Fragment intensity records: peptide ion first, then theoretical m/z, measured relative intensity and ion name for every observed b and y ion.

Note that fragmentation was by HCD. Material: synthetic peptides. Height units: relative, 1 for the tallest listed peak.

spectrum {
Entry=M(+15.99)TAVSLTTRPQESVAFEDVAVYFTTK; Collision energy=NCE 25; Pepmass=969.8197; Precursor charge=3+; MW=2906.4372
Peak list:
- 147.113  0.037 = y1
- 248.160  0.031 = y2
- 249.090  0.554 = b2
- 320.127  0.299 = b3
- 349.208  0.080 = y3
- 419.196  0.304 = b4
- 496.277  0.076 = y4
- 506.228  0.061 = b5
- 619.312  0.036 = b6
- 659.340  0.175 = y5
- 660.330  0.068 = y11^2
- 666.335  0.034 = b12^2
- 709.851  0.143 = b13^2
- 745.382  0.061 = y13^2
- 758.408  0.137 = y6
- 759.385  0.070 = b14^2
- 794.904  0.188 = b15^2
- 829.445  0.240 = y7
- 928.514  0.100 = y8
- 932.959  0.059 = b17^2
- 965.975  0.097 = y17^2
- 977.508  0.150 = b9
- 990.473  0.078 = b18^2
- 1040.007  0.080 = b19^2
- 1043.541  0.159 = y9
- 1044.026  0.056 = y18^2
- 1075.525  0.047 = b20^2
- 1094.550  0.126 = y19^2
- 1145.073  0.317 = y20^2
- 1172.583  0.218 = y10
- 1201.616  0.247 = y21^2
- 1202.620  0.096 = b11
- 1245.132  1.000 = y22^2
- 1294.666  0.551 = y23^2
- 1319.652  0.208 = y11
- 1330.184  0.309 = y24^2
- 1380.708  0.056 = y25^2
- 1390.689  0.229 = y12
}

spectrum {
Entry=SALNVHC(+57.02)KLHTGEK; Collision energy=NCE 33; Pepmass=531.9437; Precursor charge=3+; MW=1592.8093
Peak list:
- 147.113  0.118 = y1
- 159.076  0.383 = b2
- 272.160  0.061 = b3
- 276.155  0.019 = y2
- 286.145  0.031 = y5^2
- 333.177  0.100 = y3
- 342.687  0.010 = y6^2
- 386.203  0.047 = b4
- 406.735  0.016 = y7^2
- 434.225  0.214 = y4
- 485.272  0.022 = b5
- 486.750  0.079 = y8^2
- 555.280  0.523 = y9^2
- 571.283  0.146 = y5
- 580.803  0.028 = b10^2
- 604.814  0.248 = y10^2
- 622.331  0.032 = b6
- 631.327  0.026 = b11^2
- 661.835  0.632 = y11^2
- 684.367  0.095 = y6
- 718.377  1.000 = y12^2
- 724.359  0.057 = b13^2
- 753.896  0.160 = y13^2
- 782.361  0.010 = b7
- 812.462  0.072 = y7
- 910.456  0.010 = b8
- 972.493  0.174 = y8
- 1109.552  0.084 = y9
- 1208.620  0.010 = y10
}

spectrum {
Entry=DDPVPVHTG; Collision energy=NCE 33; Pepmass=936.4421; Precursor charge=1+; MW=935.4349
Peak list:
- 177.087  0.011 = y2
- 231.061  0.021 = b2
- 314.146  0.761 = y3
- 328.114  0.273 = b3
- 413.214  0.037 = y4
- 427.182  0.128 = b4
- 510.267  1.000 = y5
- 524.235  0.056 = b5
- 609.336  0.029 = y6
- 623.304  0.030 = b6
- 706.388  0.289 = y7
- 760.362  0.056 = b7
- 821.415  0.039 = y8
- 861.410  0.037 = b8
}

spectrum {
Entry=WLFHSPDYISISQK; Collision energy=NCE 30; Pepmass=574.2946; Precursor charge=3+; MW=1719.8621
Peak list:
- 147.113  0.084 = y1
- 275.171  0.063 = y2
- 281.663  0.020 = y5^2
- 300.171  0.047 = b2
- 338.205  0.024 = y6^2
- 362.203  0.366 = y3
- 442.208  0.038 = b7^2
- 475.287  0.179 = y4
- 523.740  0.033 = b8^2
- 525.777  0.042 = y9^2
- 562.320  1.000 = y5
- 569.293  0.023 = y10^2
- 584.298  0.019 = b4
- 637.822  0.056 = y11^2
- 671.330  0.097 = b5
- 675.404  0.239 = y6
- 711.357  0.069 = y12^2
- 767.899  0.054 = y13^2
- 768.383  0.072 = b6
- 838.467  0.078 = y7
- 883.410  0.150 = b7
- 953.494  0.040 = y8
- 1046.473  0.260 = b8
- 1050.547  0.124 = y9
- 1137.579  0.089 = y10
- 1159.557  0.006 = b9
}